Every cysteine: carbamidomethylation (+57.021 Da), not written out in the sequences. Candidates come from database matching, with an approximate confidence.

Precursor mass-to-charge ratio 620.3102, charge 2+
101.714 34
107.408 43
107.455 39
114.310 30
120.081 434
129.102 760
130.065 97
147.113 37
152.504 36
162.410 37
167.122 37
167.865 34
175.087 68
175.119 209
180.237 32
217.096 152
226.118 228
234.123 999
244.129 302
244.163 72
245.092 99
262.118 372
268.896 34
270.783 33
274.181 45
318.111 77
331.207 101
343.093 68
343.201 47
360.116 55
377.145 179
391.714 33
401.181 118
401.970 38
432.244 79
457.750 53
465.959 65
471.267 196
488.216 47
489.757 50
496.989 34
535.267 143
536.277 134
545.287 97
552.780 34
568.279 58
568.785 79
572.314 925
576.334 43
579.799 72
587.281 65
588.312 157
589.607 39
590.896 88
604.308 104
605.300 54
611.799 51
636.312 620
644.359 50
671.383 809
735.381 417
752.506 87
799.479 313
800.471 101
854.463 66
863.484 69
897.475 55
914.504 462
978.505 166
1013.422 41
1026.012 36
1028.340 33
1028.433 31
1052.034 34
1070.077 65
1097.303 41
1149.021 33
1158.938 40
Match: NFDKVTGM[+15.9949]GVR
How sure: 99%
Mods: oxidation on M8
Molecular formula: C52H86N16O17S
Explained intensity: 63%
Bond coverage: 7 of 10
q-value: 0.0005
Protein's organism: Homo sapiens
Order not shown by the fragments: N1-F2, G7-M8, G9-V10
Annotation:
mz,ion
175.119,y1
331.207,y3
535.267,y5
636.312,y6
735.381,y7
863.484,y8
432.244,y8^2
978.505,y9
489.757,y9^2
262.118,b2
377.145,b3
604.308,b5
471.267,y5-CH4SO
572.314,y6-CH4SO
671.383,y7-CH4SO
799.479,y8-CH4SO
914.504,y9-CH4SO
245.092,b2-NH3
360.116,b3-NH3
488.216,b4-NH3
587.281,b5-NH3
234.123,a2
588.312,prec-CH4SO^2
611.799,prec-NH3^2
120.081,imm. F

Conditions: Organism(s): Homo sapiens. The sample was digested using trypsin. Mass spectrometer: LTQ Orbitrap Velos. Fragmentation method: HCD.